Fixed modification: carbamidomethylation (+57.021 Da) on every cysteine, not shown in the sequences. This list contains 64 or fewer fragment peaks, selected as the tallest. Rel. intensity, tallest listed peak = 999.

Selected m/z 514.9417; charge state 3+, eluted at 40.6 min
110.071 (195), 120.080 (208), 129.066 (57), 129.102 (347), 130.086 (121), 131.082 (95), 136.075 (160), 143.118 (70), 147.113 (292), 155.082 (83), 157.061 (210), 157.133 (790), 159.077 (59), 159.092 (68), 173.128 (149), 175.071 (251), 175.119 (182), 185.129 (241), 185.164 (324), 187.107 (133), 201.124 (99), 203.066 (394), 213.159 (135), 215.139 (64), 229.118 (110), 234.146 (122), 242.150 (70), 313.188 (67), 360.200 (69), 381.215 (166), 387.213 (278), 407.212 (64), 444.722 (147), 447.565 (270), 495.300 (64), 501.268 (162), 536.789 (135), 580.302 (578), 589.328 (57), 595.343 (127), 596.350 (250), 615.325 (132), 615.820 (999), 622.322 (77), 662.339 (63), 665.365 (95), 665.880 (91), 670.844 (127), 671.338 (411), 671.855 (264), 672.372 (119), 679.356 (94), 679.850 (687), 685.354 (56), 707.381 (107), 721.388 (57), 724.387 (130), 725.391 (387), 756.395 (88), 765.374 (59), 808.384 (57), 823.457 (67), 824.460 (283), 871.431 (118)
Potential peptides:
- ALQASALN[Deamidated]AWRGQR | very strong
Modifications: deamidation on N8
Formula: C66H107N23O20
Precursor neutral mass: 1541.803 Da
Residues whose order the peaks leave open: A1-L2, A9-R11, G12-Q13
Fragment assignments: {"175.119": "y1", "360.200": "y3", "387.213": "y6 2+", "444.722": "y7 2+", "501.268": "y8 2+", "536.789": "y9 2+", "580.302": "y10 2+", "615.820": "y11 2+", "679.850": "y12 2+", "185.129": "b2", "313.188": "b3", "685.354": "y5-NH3", "756.395": "y6-NH3", "670.844": "y12-H2O 2+", "671.338": "y12-NH3 2+", "157.133": "a2", "131.082": "int(AS-CO)", "159.077": "int(AS)", "201.124": "int(LN[Deamidated]-CO)", "229.118": "int(LN[Deamidated])", "242.150": "int(LQ)", "159.092": "imm(W)"}

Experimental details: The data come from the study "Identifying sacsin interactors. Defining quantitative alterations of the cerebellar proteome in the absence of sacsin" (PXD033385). Species in the dataset: Homo sapiens and Mus musculus. Experimental condition: strain: C57BL/6; material: cerebellum; genotype: wild type; extract: whole tissue lysate (8 M urea); method: Orbitrap Exploris 480. The protease used was trypsin. The fragmentation method was HCD.